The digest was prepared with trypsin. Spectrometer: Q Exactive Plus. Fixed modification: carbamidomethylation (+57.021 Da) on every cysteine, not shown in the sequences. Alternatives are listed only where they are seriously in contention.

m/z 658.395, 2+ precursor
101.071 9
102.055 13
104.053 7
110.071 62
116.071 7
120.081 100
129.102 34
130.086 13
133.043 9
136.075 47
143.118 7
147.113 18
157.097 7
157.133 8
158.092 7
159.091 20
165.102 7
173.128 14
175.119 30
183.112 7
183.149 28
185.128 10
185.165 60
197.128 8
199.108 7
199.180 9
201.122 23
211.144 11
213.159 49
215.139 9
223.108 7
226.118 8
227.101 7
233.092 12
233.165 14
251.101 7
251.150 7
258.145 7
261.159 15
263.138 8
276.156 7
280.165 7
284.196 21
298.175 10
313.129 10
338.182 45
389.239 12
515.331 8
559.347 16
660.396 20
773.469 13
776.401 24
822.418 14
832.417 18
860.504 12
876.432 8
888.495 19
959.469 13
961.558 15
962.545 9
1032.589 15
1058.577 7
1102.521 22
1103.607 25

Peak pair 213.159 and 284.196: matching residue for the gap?
Gap of 71.037 observed, consistent with residue mass 71.037 for alanine (A).

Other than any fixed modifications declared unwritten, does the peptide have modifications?
No, none to report.

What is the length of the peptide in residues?
A total of 13 residues.

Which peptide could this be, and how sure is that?
VLAATSLTGLLEK
Reliability: high

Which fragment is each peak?
immonium E (102.06) | y1-H2O+ (129.10) | y1-NH3+ (130.09) | y1+ (147.11) | a2+ (185.17) | b2+ (213.16) | y2-H2O+ (258.15) | y2+ (276.16) | b3+ (284.20) | y3+ (389.24) | y5+ (559.35) | y6+ (660.40) | y7+ (773.47) | y8+ (860.50) | y9+ (961.56) | y10+ (1032.59)

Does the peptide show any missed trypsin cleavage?
None present.

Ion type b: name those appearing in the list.
b2 and b3.

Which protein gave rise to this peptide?
Dynein axonemal heavy chain 12 (JEQ12_008366, A0A836CSR3), residues 978 to 990; it is shared, with other genes numbering 1.